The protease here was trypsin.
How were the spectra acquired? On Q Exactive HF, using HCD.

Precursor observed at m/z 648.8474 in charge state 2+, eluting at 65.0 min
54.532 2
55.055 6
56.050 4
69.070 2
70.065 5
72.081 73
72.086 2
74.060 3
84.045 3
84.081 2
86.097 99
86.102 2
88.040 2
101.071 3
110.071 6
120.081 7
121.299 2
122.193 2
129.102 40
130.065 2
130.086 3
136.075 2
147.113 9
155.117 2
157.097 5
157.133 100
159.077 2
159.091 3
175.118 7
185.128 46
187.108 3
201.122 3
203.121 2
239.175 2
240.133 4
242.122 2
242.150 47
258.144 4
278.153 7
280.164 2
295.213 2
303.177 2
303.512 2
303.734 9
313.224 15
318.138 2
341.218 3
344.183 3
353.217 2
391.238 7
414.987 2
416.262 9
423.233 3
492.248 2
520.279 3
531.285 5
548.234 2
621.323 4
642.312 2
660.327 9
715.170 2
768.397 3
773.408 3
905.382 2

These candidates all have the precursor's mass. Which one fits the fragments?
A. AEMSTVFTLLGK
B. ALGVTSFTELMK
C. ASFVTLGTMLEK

B
Series b and y, matched ions: 1 for A, 9 for B and 4 for C.

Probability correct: 99%
Assigned peaks:
72.081 immonium V
74.060 immonium T
84.045 immonium E-H2O
84.081 immonium K-NH3
86.097 immonium L/I
120.081 immonium F
129.102 y1-H2O
130.086 y1-NH3
147.113 y1
157.097 internal-GV
157.133 a2
185.128 b2
201.122 internal-VT
240.133 internal-GVT-H2O
242.150 b3
258.144 internal-GVT
278.153 y2
313.224 a4
341.218 b4
344.183 internal-TEL
391.238 y3
520.279 y4
621.323 y5
768.397 y6